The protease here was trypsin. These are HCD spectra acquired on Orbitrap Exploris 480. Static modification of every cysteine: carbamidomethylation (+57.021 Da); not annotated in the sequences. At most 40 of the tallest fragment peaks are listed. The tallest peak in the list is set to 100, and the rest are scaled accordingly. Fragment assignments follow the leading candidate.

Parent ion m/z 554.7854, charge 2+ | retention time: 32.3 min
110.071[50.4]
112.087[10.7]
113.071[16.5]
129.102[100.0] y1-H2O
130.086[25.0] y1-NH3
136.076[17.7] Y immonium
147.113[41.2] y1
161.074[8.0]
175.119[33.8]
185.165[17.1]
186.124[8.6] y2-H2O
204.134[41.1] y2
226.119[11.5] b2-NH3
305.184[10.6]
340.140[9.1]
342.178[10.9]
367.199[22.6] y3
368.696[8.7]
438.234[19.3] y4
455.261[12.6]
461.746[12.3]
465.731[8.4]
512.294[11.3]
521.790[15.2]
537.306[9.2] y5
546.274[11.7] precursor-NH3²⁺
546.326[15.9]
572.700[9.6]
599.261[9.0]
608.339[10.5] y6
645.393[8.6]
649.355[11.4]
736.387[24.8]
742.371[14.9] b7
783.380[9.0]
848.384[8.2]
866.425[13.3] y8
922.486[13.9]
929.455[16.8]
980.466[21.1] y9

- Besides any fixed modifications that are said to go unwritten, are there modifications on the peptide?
  Modifications to report: none.

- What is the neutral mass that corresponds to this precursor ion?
  1107.556 Da. Working: subtract the proton mass 1.00728 from the m/z, then multiply by 2.

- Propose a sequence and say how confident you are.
  KNEEAVAYGK
Confidence in the match: secure

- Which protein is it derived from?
  Sulfide/dihydroorotate dehydrogenase-like FAD/NAD-binding protein (GQ588_06905, A0A857DI46), residues 261 to 270.

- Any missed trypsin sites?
  Count: 1. Location: after K1.

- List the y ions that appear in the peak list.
  y1, y2, y3, y4, y5, y6, y8 and y9.